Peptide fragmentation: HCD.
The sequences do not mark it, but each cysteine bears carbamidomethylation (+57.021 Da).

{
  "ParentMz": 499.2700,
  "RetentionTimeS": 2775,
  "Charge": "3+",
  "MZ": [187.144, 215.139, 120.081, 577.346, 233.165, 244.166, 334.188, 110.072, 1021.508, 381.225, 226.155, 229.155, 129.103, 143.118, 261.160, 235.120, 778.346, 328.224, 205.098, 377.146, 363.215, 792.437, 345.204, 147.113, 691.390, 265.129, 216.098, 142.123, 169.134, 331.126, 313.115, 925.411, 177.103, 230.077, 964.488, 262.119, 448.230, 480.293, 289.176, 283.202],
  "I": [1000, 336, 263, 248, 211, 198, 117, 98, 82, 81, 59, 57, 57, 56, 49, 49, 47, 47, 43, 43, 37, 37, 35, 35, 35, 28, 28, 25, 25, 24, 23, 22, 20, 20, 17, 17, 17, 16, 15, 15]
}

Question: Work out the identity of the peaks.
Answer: 110.072 -> immonium H, 120.081 -> immonium F, 129.103 -> y1-18, 147.113 -> y1, 177.103 -> internal FG-28, 187.144 -> a2, 205.098 -> internal FG, 215.139 -> b2, 216.098 -> internal TN, 226.155 -> y2-18, 230.077 -> internal GGD, 233.165 -> internal LF-28, 235.120 -> internal HP, 244.166 -> y2, 261.160 -> internal LF, 262.119 -> internal FGG, 289.176 -> y5^2+, 313.115 -> internal DTN-18, 328.224 -> b3, 331.126 -> internal DTN, 334.188 -> internal PVH, 363.215 -> y3-18, 377.146 -> internal FGGD, 381.225 -> y3, 448.230 -> internal NPVH, 480.293 -> y4, 577.346 -> y5, 691.390 -> y6, 792.437 -> y7, 964.488 -> y9, 1021.508 -> y10

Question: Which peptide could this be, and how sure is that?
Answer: {"TLLFGGDTNPVHPK": "high"}

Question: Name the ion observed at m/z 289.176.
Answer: Ion y5^2+ is the peak at m/z 289.176: the last 5 residues (PVHPK), charge 2+.